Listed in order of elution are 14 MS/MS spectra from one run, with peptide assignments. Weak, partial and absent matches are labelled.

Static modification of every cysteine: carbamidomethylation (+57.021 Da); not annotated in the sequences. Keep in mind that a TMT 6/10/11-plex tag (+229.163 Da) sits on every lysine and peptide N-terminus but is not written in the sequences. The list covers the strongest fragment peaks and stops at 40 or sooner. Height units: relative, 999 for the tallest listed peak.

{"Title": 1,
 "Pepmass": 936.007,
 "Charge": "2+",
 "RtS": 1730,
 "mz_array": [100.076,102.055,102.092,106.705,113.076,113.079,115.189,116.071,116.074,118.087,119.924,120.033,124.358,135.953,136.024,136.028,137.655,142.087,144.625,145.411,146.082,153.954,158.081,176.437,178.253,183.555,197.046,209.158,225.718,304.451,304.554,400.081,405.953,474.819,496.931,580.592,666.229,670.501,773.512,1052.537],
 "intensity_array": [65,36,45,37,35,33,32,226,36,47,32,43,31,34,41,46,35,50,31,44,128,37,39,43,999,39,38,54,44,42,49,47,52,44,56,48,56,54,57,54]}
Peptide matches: no peptide assigned
Measured neutral mass: 1869.999 Da

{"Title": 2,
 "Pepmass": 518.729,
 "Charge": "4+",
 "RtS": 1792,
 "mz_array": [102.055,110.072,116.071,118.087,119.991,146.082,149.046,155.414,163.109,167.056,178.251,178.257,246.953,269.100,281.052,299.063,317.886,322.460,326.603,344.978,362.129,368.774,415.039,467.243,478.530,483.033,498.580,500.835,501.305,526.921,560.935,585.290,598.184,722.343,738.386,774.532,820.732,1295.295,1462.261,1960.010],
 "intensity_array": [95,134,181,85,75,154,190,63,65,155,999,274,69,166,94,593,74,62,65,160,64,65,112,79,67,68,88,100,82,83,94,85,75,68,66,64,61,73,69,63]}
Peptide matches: none found
Measured neutral mass: 2070.887 Da

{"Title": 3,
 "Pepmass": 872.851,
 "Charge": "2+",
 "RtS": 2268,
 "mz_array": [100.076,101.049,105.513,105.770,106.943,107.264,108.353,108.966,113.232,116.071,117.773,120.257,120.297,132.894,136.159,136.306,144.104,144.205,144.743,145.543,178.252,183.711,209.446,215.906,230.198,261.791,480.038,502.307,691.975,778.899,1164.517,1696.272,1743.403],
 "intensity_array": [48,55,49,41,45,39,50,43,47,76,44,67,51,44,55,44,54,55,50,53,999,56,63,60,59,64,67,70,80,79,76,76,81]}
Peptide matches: unassigned
Measured neutral mass: 1743.687 Da

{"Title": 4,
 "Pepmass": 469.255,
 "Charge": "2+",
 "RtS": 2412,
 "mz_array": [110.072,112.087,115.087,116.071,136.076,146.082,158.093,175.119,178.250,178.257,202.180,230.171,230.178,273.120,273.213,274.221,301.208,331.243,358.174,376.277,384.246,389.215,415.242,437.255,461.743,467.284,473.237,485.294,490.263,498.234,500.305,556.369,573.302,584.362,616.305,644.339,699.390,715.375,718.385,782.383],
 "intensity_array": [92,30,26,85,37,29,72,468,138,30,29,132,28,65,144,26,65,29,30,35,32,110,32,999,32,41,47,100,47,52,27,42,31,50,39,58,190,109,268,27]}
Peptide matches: no peptide assigned
Measured neutral mass: 936.495 Da

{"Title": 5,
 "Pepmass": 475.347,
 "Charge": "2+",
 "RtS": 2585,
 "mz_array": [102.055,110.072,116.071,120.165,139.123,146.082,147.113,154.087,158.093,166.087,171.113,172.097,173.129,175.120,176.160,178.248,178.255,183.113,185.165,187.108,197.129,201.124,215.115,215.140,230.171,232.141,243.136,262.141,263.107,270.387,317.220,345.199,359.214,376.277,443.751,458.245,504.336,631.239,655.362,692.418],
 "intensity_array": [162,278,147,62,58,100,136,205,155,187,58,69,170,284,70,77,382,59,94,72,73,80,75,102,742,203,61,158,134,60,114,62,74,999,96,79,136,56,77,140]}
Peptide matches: unassigned
Measured neutral mass: 948.679 Da

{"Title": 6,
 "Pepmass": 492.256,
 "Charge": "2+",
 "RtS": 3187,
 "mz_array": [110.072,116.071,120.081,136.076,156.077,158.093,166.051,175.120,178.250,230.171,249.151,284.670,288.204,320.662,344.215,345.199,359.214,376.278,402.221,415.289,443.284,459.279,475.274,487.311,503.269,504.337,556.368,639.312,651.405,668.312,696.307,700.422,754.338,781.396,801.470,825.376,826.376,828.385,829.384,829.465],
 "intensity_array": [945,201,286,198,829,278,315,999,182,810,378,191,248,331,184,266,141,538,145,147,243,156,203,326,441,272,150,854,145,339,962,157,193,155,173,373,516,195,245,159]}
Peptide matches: no peptide assigned
Measured neutral mass: 982.497 Da

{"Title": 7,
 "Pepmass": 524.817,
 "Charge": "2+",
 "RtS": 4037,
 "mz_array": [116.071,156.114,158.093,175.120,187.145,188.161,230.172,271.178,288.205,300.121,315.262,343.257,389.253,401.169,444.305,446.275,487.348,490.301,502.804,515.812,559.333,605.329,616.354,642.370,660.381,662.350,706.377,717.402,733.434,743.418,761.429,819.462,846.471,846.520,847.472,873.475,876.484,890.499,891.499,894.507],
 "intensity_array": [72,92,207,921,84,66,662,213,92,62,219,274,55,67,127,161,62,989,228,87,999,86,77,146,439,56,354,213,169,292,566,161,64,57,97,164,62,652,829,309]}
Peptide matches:
1. ITDTTLR - good, 95%
Matched intensity: 65% | From protein: Acetyl-CoA carboxylase, biotin carboxyl carrier protein (Dhaf_3508, B8FQ65) | Measured neutral mass: 1047.619 Da
Interpreted peaks: y1-NH3 (158.093), y1 (175.120), whole tag (230.172), y2-NH3 (271.178), y2 (288.205), a1 (315.262), b1 (343.257), y3 (389.253), b2 (444.305), y4 (490.301), precursor-H2O++ (515.812), b3 (559.333), y5 (605.329), b4-H2O (642.370), b4 (660.381), y6 (706.377), a5 (733.434), b5-H2O (743.418), b5 (761.429)

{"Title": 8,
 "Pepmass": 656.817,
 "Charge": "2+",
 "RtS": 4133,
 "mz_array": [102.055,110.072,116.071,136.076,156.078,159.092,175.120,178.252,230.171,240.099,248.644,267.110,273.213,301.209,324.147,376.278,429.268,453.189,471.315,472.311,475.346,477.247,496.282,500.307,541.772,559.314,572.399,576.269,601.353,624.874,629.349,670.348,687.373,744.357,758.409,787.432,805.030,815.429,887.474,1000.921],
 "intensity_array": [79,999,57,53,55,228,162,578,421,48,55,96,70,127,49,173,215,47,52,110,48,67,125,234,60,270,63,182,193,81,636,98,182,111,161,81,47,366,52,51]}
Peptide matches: none found
Measured neutral mass: 1311.619 Da

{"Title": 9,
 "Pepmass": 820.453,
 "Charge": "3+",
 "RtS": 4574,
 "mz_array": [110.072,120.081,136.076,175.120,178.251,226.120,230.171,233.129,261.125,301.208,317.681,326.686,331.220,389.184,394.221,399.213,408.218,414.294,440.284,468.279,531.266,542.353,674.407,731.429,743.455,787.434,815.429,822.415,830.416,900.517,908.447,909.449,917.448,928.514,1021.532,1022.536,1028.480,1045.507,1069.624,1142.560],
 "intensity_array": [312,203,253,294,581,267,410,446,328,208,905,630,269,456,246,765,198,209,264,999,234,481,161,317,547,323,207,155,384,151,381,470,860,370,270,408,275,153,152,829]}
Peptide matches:
1. TVVVDPGHGSPDPGAIGPGGSK - tentative, 60%
Measured neutral mass: 2458.337 Da
Interpreted peaks: imm(H) (110.072), whole tag (230.171), b1 (331.220), y5 (674.407), y6 (731.429), b5 (743.455), y10 (1069.624)

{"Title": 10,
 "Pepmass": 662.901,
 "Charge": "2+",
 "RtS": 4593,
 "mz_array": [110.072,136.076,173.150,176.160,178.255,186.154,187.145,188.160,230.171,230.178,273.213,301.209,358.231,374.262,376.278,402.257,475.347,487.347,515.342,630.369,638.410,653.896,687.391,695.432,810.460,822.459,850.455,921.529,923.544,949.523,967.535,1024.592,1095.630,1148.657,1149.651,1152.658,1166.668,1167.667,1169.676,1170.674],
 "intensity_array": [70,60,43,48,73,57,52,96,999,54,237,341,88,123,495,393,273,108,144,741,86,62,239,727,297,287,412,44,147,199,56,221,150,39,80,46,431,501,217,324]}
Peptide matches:
1. LADGTYVK - speculative, 30%
2. ALDGTYVK - speculative, 10%
3. TALFSAEK - speculative, 5%
Measured neutral mass: 1323.787 Da
Interpreted peaks under the best match: imm(Y) (136.076), whole tag (230.171), y1 (376.278), y2 (475.347), y3 (638.410), precursor-H2O++ (653.896), b5 (687.391), a6 (822.459), b6 (850.455), a7 (921.529), b7 (949.523)

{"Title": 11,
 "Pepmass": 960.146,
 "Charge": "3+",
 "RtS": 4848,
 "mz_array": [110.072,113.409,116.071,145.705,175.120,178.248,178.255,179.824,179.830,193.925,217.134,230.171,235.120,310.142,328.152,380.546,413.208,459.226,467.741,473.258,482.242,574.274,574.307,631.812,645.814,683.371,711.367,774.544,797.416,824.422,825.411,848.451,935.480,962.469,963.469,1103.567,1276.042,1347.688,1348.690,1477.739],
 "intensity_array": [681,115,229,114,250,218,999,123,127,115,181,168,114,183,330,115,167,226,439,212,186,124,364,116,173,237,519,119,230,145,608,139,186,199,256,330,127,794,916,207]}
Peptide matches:
1. NETHNHPTEIEPFGGAATCLGGAIR - good, 90%
Matched intensity: 56% | From protein: Phosphoribosylformylglycinamidine synthase (Dhaf_1471, B8FNZ8) | Measured neutral mass: 2877.416 Da
Interpreted peaks: imm(H) (110.072), y1 (175.120), whole tag (230.171), int PTE-H2O (310.142), int PTE (328.152), b5++ (413.208), b2 (473.258), b3 (574.307), a4 (683.371), b4 (711.367), a5 (797.416), b5 (825.411), b6 (962.469), y12 (1103.567), y14 (1347.688), y14 13C (1348.690)

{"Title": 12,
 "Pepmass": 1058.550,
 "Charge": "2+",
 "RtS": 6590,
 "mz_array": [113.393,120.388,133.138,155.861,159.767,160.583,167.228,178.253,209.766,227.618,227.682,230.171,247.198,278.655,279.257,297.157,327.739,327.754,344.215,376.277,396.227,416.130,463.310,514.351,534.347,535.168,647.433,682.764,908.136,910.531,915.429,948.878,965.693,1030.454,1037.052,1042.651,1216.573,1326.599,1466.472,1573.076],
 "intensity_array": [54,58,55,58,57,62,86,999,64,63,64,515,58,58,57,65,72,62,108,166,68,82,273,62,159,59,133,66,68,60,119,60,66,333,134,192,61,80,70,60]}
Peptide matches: unknown
Measured neutral mass: 2115.085 Da

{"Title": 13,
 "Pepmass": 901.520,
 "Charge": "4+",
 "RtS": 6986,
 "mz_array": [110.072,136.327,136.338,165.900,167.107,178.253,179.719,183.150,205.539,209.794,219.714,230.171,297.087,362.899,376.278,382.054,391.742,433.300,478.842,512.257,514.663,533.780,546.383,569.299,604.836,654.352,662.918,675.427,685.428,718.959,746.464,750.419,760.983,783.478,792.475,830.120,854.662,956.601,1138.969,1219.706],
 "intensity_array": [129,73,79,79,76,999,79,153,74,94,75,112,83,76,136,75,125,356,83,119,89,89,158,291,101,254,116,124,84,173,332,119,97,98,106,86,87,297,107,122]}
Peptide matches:
1. AIRPDTILITIM(ox)HANNEVGTIQPIAEIGK - good, 90%
Matched intensity: 36% | From protein: Cysteine desulfurase IscS (iscS, B8FQR1) | Measured neutral mass: 3602.051 Da
Interpreted peaks: imm(H) (110.072), whole tag (230.171), y1 (376.278), b5++ (391.742), y2 (433.300), y3 (546.383), y4 (675.427), b11++ (718.959), y5 (746.464), b12-H2O++ (783.478), b12++ (792.475), y7 (956.601)

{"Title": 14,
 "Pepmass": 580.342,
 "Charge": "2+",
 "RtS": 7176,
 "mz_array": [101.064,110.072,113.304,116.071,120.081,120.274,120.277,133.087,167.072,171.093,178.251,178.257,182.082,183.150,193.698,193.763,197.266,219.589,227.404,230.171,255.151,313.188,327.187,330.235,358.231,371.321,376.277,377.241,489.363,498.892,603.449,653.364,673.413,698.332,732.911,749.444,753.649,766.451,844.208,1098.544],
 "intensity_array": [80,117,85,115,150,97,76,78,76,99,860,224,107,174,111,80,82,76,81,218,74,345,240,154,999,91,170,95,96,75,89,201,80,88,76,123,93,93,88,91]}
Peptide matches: unknown
Measured neutral mass: 1158.669 Da

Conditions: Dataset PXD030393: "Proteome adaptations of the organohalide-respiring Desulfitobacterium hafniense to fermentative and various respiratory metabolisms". Species sampled: Desulfitobacterium hafniense DCB-2. Conditions of this sample: strain: DCB-2; material: cells; extract: OFF-Gel peptide fraction; fraction: 05. The digest was prepared with trypsin. Spectra were recorded on Orbitrap Fusion Lumos using HCD fragmentation.